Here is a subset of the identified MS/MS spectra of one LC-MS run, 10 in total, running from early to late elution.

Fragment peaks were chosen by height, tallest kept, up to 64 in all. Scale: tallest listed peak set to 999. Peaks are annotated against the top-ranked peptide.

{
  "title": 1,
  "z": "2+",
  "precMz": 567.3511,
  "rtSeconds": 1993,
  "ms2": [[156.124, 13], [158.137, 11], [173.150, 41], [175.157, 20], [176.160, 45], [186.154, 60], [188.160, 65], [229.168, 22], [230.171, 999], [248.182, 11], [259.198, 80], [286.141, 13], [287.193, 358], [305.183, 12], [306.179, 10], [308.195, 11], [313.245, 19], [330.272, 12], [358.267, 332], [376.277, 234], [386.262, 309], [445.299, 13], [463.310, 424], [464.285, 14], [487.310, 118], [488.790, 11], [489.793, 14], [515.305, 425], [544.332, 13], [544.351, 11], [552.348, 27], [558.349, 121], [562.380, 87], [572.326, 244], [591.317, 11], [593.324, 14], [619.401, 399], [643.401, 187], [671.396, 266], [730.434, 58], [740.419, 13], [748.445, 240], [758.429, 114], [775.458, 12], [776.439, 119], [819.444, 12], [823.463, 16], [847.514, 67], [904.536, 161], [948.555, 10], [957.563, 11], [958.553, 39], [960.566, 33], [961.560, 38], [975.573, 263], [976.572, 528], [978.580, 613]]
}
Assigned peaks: 376.277 [y1]; 463.310 [y2]; 562.380 [y3]; 619.401 [y4]; 748.445 [y5]; 847.514 [y6]; 287.193 [b1]; 386.262 [b2]; 515.305 [b3]; 572.326 [b4]; 671.396 [b5]; 758.429 [b6]; 445.299 [y2-H2O]; 730.434 [y5-H2O]; 740.419 [b6-H2O]; 259.198 [a1]; 358.267 [a2]; 487.310 [a3]; 544.332 [a4]; 643.401 [a5]; 558.349 [p-H2O 2+]; 286.141 [internal VEG]; 230.171 [cleaved tag]
Candidate: (+229.16)-GVEGVSK(+229.16), very high
Mass error: +1.7 ppm | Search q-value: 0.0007 | Protein match: MIP03678p (Dmel\CG14445, A8JUZ6) | Position in protein: 202-208

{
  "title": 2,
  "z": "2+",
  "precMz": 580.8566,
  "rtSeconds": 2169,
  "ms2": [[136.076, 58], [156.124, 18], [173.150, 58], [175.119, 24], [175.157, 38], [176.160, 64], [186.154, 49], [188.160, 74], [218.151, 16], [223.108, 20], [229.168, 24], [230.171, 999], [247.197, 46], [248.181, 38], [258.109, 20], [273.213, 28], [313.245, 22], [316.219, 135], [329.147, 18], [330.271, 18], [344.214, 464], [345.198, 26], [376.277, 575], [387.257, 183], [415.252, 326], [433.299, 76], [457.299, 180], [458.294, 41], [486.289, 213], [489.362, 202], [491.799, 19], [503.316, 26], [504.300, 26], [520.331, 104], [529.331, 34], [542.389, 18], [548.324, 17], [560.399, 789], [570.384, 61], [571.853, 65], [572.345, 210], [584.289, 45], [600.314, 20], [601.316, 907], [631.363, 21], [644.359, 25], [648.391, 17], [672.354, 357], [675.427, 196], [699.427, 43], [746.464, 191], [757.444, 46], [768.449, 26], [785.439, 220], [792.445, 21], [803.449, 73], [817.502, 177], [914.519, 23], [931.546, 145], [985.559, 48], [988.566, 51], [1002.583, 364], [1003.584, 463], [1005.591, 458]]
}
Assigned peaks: 376.277 [y1]; 489.362 [y2]; 560.399 [y3]; 675.427 [y4]; 746.464 [y5]; 817.502 [y6]; 344.214 [b1]; 415.252 [b2]; 486.289 [b3]; 601.316 [b4]; 672.354 [b5]; 785.439 [b6]; 542.389 [y3-H2O]; 584.289 [b4-NH3]; 316.219 [a1]; 387.257 [a2]; 458.294 [a3]; 644.359 [a5]; 757.444 [a6]; 571.853 [p-H2O 2+]; 572.345 [p-NH3 2+]; 258.109 [internal AAD]; 329.147 [internal AADA]; 230.171 [cleaved tag]
Candidate: (+229.16)-NAADALK(+229.16), very high
Mass error: +1.7 ppm | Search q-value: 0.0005 | Protein match: Charged multivesicular body protein 4 (shrb, Q8T0Q4) | Position in protein: 107-113

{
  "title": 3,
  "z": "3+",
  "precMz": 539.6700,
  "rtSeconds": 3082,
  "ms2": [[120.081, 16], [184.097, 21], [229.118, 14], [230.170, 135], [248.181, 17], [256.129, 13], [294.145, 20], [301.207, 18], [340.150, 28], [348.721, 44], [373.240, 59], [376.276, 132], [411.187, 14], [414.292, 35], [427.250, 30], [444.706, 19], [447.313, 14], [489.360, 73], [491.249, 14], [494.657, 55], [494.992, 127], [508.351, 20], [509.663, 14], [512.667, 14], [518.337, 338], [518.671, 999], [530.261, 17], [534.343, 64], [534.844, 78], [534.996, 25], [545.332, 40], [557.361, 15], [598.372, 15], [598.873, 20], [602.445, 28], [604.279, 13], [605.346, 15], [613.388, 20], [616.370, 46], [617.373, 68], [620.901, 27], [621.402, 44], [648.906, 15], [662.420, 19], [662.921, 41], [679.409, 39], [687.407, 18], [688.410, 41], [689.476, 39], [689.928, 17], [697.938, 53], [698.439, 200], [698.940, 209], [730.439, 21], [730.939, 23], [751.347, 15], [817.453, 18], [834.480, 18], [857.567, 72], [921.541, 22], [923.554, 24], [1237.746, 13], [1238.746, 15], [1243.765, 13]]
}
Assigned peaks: 376.276 [y1]; 489.360 [y2]; 602.445 [y3]; 689.476 [y4]; 857.567 [y6]; 620.901 [y9 2+]; 491.249 [b2]; 427.250 [b2-CH4SO]; 518.337 [p-CH4SO 3+]; 230.170 [cleaved tag]
Candidate: (+229.16)-M(+15.99)NLRPASLIK(+229.16), high
Mass error: +2.0 ppm | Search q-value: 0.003 | Protein match: Short stop, isoform H (shot, A1Z9J3) | Position in protein: 5328-5337

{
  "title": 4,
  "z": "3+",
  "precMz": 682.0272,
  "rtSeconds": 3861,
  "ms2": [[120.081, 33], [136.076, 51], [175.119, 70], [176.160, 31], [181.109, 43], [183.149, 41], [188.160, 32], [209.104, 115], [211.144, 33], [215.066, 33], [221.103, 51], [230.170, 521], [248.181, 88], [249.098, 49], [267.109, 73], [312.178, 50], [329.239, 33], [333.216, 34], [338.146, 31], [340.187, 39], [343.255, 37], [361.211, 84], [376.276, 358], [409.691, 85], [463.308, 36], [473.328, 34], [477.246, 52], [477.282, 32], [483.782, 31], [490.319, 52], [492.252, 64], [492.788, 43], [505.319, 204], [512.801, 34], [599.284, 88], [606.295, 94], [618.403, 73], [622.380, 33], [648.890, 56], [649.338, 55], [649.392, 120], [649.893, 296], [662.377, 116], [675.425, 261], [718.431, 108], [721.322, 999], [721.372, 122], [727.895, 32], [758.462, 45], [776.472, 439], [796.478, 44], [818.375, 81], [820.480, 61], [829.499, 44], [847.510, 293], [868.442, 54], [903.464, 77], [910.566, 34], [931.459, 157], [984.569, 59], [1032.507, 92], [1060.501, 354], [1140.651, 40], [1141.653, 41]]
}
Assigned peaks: 376.276 [y1]; 505.319 [y2]; 618.403 [y3]; 675.425 [y4]; 776.472 [y5]; 847.510 [y6]; 984.569 [y7]; 492.788 [y7 2+]; 662.377 [y10 2+]; 361.211 [b1]; 492.252 [b2]; 606.295 [b3]; 721.322 [b4]; 818.375 [b5]; 931.459 [b6]; 1060.501 [b7]; 599.284 [b8 2+]; 758.462 [y5-H2O]; 829.499 [y6-H2O]; 483.782 [y7-H2O 2+]; 333.216 [a1]; 903.464 [a6]; 1032.507 [a7]; 181.109 [internal HA-CO]; 183.149 [internal PL-CO]; 209.104 [internal HA]; 211.144 [internal PL]; 249.098 [internal EH-H2O]; 267.109 [internal EH]; 338.146 [internal EHA]; 340.187 [internal PLE]; 477.246 [internal PLEH]; 230.170 [cleaved tag]
Candidate: (+229.16)-MMNDPLEHATGIEK(+229.16), very high
Mass error: +3.1 ppm | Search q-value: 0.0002 | Protein match: RH49324p (COX5B, Q86NN8) | Position in protein: 62-75

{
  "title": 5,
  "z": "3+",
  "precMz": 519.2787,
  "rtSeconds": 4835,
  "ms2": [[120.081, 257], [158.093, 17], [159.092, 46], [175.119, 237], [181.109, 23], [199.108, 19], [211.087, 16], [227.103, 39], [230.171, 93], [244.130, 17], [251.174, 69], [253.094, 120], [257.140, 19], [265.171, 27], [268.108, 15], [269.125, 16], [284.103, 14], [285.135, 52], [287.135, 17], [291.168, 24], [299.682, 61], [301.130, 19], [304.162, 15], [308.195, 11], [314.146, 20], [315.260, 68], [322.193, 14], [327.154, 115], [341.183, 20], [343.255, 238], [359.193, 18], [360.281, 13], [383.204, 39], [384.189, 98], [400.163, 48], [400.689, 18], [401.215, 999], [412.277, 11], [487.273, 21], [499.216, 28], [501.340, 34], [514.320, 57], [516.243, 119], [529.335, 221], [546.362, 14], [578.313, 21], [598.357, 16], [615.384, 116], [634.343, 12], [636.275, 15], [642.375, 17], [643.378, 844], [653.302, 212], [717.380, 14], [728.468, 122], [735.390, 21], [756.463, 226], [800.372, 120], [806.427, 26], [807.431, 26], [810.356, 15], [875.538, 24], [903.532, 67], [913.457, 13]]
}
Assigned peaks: 175.119 [y1]; 304.162 [y2]; 401.215 [y3]; 516.243 [y4]; 653.302 [y5]; 327.154 [y5 2+]; 800.372 [y6]; 400.689 [y6 2+]; 913.457 [y7]; 343.255 [b1]; 529.335 [b2]; 643.378 [b3]; 756.463 [b4]; 903.532 [b5]; 578.313 [b7 2+]; 158.093 [y1-NH3]; 287.135 [y2-NH3]; 383.204 [y3-H2O]; 384.189 [y3-NH3]; 499.216 [y4-NH3]; 636.275 [y5-NH3]; 315.260 [a1]; 501.340 [a2]; 615.384 [a3]; 728.468 [a4]; 875.538 [a5]; 199.108 [internal PE-CO]; 227.103 [internal PE]; 253.094 [internal HD]; 257.140 [internal FH-CO]; 285.135 [internal FH]; 301.130 [internal WN]; 400.163 [internal FHD]; 120.081 [Imm-F]; 159.092 [Imm-W]; 230.171 [cleaved tag]
Candidate: (+229.16)-LWNIFHDPER, very high
Mass error: -0.2 ppm | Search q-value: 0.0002 | Protein match: RH46018p (Ar2, Q8SXE8) | Position in protein: 81-90

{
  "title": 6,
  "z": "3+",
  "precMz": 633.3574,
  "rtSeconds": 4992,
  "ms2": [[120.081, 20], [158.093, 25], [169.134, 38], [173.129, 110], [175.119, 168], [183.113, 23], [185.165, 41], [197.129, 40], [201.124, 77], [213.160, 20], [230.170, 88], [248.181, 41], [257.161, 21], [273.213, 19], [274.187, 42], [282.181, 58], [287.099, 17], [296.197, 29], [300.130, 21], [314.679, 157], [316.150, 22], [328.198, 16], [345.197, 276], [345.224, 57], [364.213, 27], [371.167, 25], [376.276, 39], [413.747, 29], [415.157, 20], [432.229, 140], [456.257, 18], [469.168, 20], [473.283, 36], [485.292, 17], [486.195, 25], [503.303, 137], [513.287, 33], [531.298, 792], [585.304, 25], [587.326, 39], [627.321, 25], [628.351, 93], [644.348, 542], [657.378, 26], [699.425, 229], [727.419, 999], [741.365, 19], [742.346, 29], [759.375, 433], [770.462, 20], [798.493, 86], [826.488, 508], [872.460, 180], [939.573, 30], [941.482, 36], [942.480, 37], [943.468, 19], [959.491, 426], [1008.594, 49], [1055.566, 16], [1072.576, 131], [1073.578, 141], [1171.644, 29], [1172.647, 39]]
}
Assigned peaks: 175.119 [y1]; 274.187 [y2]; 345.224 [y3]; 473.283 [y4]; 587.326 [y5]; 644.348 [y6]; 759.375 [y7]; 872.460 [y8]; 959.491 [y9]; 1072.576 [y10]; 1171.644 [y11]; 345.197 [b1]; 432.229 [b2]; 531.298 [b3]; 628.351 [b4]; 727.419 [b5]; 826.488 [b6]; 939.573 [b7]; 158.093 [y1-NH3]; 257.161 [y2-NH3]; 328.198 [y3-NH3]; 456.257 [y4-NH3]; 627.321 [y6-NH3]; 741.365 [y7-H2O]; 742.346 [y7-NH3]; 941.482 [y9-H2O]; 513.287 [b3-H2O]; 1008.594 [b8-H2O]; 503.303 [a3]; 699.425 [a5]; 798.493 [a6]; 169.134 [internal VP-CO]; 173.129 [internal IS-CO]; 183.113 [internal IS-H2O]; 185.165 [internal VI-CO]; 197.129 [internal VP]; 201.124 [internal IS]; 213.160 [internal VI]; 287.099 [internal DGN]; 296.197 [internal VPV]; 300.130 [internal GNQ]; 316.150 [internal SLD]; 371.167 [internal GNQA]; 415.157 [internal DGNQ]; 230.170 [cleaved tag]; 942.480 [y9-H2O isotope]; 1073.578 [y10 isotope]; 1172.647 [y11 isotope]
Candidate: (+229.16)-DSVPVVISLDGNQAVR, very high
Mass error: +1.7 ppm | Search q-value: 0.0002

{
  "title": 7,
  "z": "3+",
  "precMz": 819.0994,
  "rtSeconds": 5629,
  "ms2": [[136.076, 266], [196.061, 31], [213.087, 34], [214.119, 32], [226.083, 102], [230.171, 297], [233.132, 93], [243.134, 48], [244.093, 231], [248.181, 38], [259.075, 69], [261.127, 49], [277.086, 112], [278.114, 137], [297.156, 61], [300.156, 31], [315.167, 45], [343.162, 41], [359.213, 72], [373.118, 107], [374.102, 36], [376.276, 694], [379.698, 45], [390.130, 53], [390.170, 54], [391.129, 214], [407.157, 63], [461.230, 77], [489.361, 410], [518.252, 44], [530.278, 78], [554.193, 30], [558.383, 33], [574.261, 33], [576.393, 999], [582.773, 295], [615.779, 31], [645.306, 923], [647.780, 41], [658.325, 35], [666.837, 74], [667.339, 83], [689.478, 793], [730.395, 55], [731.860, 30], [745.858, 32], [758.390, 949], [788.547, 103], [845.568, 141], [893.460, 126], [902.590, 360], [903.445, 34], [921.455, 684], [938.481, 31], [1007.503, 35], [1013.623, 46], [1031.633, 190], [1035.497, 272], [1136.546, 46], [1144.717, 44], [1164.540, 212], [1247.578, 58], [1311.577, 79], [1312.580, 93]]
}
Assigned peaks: 376.276 [y1]; 489.361 [y2]; 576.393 [y3]; 689.478 [y4]; 788.547 [y5]; 845.568 [y6]; 902.590 [y7]; 1031.633 [y8]; 1144.717 [y9]; 359.213 [b1]; 530.278 [b3]; 645.306 [b4]; 758.390 [b5]; 921.455 [b6]; 1035.497 [b7]; 1164.540 [b8]; 1311.577 [b9]; 558.383 [y3-H2O]; 1013.623 [y8-H2O]; 903.445 [b6-H2O]; 1247.578 [b9-CH4SO]; 730.395 [a5]; 893.460 [a6]; 1007.503 [a7]; 1136.546 [a8]; 214.119 [internal GGV]; 226.083 [internal NE-H2O]; 233.132 [internal M(+15.99)I-CO]; 243.134 [internal IE]; 244.093 [internal NE]; 259.075 [internal EM(+15.99)-H2O]; 261.127 [internal M(+15.99)I]; 277.086 [internal EM(+15.99)]; 278.114 [internal YN]; 300.156 [internal IEG]; 343.162 [internal NDL]; 373.118 [internal NEM(+15.99)-H2O]; 390.170 [internal EM(+15.99)I]; 391.129 [internal NEM(+15.99)]; 407.157 [internal YNE]; 554.193 [internal YNEM(+15.99)]; 136.076 [Imm-Y]; 230.171 [cleaved tag]; 1312.580 [b9 isotope]
Candidate: (+229.16)-EGNDLYNEM(+15.99)IEGGVISLK(+229.16), very high
Mass error: +1.9 ppm | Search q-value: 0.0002

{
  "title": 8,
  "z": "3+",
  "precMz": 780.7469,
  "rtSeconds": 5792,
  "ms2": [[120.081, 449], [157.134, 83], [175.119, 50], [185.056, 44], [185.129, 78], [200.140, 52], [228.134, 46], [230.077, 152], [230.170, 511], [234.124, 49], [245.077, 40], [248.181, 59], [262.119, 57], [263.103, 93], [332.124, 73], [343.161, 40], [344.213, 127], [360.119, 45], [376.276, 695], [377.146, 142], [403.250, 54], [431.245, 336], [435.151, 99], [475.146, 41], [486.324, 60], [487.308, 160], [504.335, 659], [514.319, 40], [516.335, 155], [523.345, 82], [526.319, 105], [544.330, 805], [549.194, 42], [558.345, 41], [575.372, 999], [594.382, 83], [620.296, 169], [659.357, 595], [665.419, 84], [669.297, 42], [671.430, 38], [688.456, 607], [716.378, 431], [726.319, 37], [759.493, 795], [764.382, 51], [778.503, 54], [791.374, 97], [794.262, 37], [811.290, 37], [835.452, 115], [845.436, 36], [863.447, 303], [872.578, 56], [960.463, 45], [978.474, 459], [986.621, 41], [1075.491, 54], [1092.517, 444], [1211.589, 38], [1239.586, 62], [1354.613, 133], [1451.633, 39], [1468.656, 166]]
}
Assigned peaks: 376.276 [y1]; 504.335 [y2]; 575.372 [y3]; 688.456 [y4]; 759.493 [y5]; 872.578 [y6]; 986.621 [y7]; 344.213 [b1]; 431.245 [b2]; 544.330 [b3]; 659.357 [b4]; 716.378 [b5]; 863.447 [b6]; 978.474 [b7]; 1092.517 [b8]; 1239.586 [b9]; 1354.613 [b10]; 1468.656 [b11]; 486.324 [y2-H2O]; 487.308 [y2-NH3]; 558.345 [y3-NH3]; 671.430 [y4-NH3]; 526.319 [b3-H2O]; 845.436 [b6-H2O]; 960.463 [b7-H2O]; 1075.491 [b8-NH3]; 1451.633 [b11-NH3]; 403.250 [a2]; 516.335 [a3]; 835.452 [a6]; 1211.589 [a9]; 157.134 [internal IA-CO]; 185.129 [internal IA]; 200.140 [internal NI-CO]; 228.134 [internal NI]; 230.077 [internal DN]; 234.124 [internal NF-CO]; 262.119 [internal NF]; 263.103 [internal FD]; 343.161 [internal DNI]; 377.146 [internal FDN]; 435.151 [internal DGFD]; 120.081 [Imm-F]; 230.170 [cleaved tag]
Candidate: (+229.16)-NSIDGFDNFDNIALAQK(+229.16), very high
Mass error: +1.1 ppm | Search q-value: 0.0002 | Protein match: Clathrin heavy chain (Chc, P29742) | Position in protein: 1483-1499
Probably mixed in: (+229.16)-M(+15.99)ATSGANDEDEVVIAAFK(+229.16) (3+), giving 523.345 [y2]; 594.382 [y3]; 665.419 [y4]; 764.382 [b6]; 778.503 [y5]

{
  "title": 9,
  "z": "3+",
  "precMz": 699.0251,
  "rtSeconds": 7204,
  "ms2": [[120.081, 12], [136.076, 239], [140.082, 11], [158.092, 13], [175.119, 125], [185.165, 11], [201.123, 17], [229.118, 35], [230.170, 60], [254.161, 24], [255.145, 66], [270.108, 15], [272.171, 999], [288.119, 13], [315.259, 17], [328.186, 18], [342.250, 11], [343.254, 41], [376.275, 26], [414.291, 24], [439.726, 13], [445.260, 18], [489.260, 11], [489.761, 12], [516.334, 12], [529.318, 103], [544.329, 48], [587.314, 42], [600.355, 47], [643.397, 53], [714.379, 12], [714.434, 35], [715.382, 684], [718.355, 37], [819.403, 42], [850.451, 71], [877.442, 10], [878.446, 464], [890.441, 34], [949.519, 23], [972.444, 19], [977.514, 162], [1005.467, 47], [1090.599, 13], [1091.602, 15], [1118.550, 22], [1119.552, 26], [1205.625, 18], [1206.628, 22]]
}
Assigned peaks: 175.119 [y1]; 272.171 [y2]; 587.314 [y5]; 718.355 [y6]; 819.403 [y7]; 890.441 [y8]; 1005.467 [y9]; 1118.550 [y10]; 343.254 [b1]; 414.291 [b2]; 529.318 [b3]; 600.355 [b4]; 715.382 [b5]; 878.446 [b6]; 977.514 [b7]; 1090.599 [b8]; 1205.625 [b9]; 158.092 [y1-NH3]; 254.161 [y2-H2O]; 255.145 [y2-NH3]; 315.259 [a1]; 850.451 [a6]; 949.519 [a7]; 201.123 [internal SL]; 229.118 [internal LD]; 270.108 [internal DAT-H2O]; 288.119 [internal DAT]; 328.186 [internal VLD]; 136.076 [Imm-Y]; 230.170 [cleaved tag]; 1091.602 [b8 isotope]; 1119.552 [y10 isotope]; 1206.628 [b9 isotope]
Candidate: (+229.16)-LADADYVLDATMSLDPR, very high
Mass error: +1.4 ppm | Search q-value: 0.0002

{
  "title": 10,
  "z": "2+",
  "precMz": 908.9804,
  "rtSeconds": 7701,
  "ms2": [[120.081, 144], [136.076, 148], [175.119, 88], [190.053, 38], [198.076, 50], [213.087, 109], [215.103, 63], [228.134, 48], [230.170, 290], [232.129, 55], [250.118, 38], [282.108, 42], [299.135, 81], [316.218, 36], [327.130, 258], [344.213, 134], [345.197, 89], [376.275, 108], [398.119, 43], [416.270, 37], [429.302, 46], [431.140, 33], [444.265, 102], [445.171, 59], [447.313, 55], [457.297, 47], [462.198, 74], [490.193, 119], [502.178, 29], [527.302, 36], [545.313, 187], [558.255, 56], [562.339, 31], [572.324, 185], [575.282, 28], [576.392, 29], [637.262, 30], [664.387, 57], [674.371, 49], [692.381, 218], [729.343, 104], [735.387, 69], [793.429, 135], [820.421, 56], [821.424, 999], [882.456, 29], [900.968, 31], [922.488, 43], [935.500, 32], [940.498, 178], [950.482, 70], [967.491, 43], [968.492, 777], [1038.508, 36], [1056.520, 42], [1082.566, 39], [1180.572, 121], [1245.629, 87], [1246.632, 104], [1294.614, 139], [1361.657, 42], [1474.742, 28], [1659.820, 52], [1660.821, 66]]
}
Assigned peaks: 175.119 [y1]; 935.500 [y9]; 1082.566 [y10]; 1245.629 [y11]; 344.213 [b1]; 457.297 [b2]; 572.324 [b3]; 735.387 [b4]; 882.456 [b5]; 1056.520 [b7]; 1038.508 [b7-H2O]; 316.218 [a1]; 429.302 [a2]; 120.081 [Imm-F]; 136.076 [Imm-Y]; 230.170 [cleaved tag]; 1246.632 [y11 isotope]
Candidate: (+229.16)-NIDYFSSLVTAAMR, very high
Mass error: +3.9 ppm | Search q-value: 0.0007

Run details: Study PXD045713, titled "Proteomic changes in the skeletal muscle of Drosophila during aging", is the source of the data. The sample comes from Drosophila melanogaster. Conditions of this sample: run type: fraction series; strain: w1118; material: thorax (skeletal muscle), male; mixed conditions: age 1 week and 8 weeks; fraction: 15. Protease used: trypsin. Fragmentation: HCD; instrument: Orbitrap Fusion.